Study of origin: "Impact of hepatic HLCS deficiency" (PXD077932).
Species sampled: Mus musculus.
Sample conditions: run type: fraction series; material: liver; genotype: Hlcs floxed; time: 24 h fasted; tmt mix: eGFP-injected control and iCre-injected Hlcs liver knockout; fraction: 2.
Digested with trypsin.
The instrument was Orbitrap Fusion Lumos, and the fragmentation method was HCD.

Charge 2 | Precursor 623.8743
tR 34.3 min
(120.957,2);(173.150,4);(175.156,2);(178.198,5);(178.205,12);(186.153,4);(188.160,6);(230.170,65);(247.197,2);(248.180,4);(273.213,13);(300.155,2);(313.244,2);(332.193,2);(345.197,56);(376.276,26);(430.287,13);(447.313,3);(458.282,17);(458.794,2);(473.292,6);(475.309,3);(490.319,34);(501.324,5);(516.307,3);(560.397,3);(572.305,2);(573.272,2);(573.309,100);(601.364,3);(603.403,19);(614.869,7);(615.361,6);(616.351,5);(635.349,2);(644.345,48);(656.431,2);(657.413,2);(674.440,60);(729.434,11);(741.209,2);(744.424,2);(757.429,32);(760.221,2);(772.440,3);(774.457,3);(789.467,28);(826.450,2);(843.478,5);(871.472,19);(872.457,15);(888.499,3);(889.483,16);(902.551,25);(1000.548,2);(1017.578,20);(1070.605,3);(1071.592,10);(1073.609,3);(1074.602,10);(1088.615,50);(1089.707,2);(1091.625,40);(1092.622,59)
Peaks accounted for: {"230.170": "intact tag", "300.155": "internal-IDA", "345.197": "b(1)", "376.276": "y(1)", "430.287": "a(2)", "458.282": "b(2)", "473.292": "y(2)-NH3", "490.319": "y(2)", "573.309": "b(3)", "603.403": "y(3)", "614.869": "parent-H2O^2", "615.361": "parent-NH3^2", "616.351": "a(4)", "644.345": "b(4)", "656.431": "y(4)-H2O", "657.413": "y(4)-NH3", "674.440": "y(4)", "729.434": "a(5)", "757.429": "b(5)", "772.440": "y(5)-NH3", "789.467": "y(5)", "843.478": "a(6)", "871.472": "b(6)", "902.551": "y(6)"}
Best match: (tmt)-DIDALNK(tmt)
Confidence: 0.99
PTMs: a TMT 6/10/11-plex tag on the N-terminus and a TMT 6/10/11-plex tag on K7; Elemental formula: C49[13C]8H97N11[15N]2O17; Mass error: +0.5 ppm; Matched intensity: 64%; Bond coverage: 6 of 6; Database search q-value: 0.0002; Organism: Mus musculus; Measured neutral mass: 1245.734 Da